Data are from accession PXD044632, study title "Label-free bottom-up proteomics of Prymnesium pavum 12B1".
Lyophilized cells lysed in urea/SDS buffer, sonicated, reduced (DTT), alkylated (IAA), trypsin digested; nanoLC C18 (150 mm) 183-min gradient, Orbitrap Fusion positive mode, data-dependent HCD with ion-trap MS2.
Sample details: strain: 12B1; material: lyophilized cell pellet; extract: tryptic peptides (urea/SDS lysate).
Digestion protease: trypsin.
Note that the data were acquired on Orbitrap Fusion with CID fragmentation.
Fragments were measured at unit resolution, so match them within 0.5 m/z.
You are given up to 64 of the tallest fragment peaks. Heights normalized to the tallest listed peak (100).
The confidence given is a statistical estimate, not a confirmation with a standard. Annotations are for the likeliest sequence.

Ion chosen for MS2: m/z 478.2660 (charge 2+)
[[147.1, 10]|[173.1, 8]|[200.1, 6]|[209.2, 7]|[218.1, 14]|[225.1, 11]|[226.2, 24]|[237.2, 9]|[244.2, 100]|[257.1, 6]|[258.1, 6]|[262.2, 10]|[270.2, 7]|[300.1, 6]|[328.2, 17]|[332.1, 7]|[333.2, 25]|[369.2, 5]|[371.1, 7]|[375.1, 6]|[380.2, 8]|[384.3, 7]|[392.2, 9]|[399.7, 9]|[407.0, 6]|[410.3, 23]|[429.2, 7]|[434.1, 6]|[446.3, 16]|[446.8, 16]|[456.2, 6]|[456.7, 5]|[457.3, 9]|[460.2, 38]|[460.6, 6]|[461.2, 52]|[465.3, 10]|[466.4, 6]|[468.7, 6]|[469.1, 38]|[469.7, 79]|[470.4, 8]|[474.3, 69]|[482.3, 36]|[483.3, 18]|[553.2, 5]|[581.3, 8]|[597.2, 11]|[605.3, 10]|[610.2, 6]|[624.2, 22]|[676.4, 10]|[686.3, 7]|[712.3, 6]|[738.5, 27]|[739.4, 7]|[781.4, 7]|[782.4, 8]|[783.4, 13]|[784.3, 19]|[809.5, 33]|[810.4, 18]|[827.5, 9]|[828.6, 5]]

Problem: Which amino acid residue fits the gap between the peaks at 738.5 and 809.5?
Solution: The residue mass of alanine (A) is 71.0, which matches the gap of 71.0.

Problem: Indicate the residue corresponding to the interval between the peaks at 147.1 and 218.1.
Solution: The gap amounts to 71.0; the matching residue is alanine (A) at residue mass 71.0.

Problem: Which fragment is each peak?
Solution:
147.1	y1
218.1	y2
474.3	y5
270.2	b2
482.3	b4
610.2	b6
738.5	b7
809.5	b8
200.1	y2-H2O
328.2	y3-H2O
457.3	y5-NH3
782.4	y8-NH3
465.3	b4-NH3
469.7	prec-H2O++
739.4	b7 isotope
810.4	b8 isotope

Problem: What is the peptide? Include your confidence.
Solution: RLPDAGQAK (0.99)

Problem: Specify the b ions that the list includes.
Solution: b2, b4, b6, b7 and b8.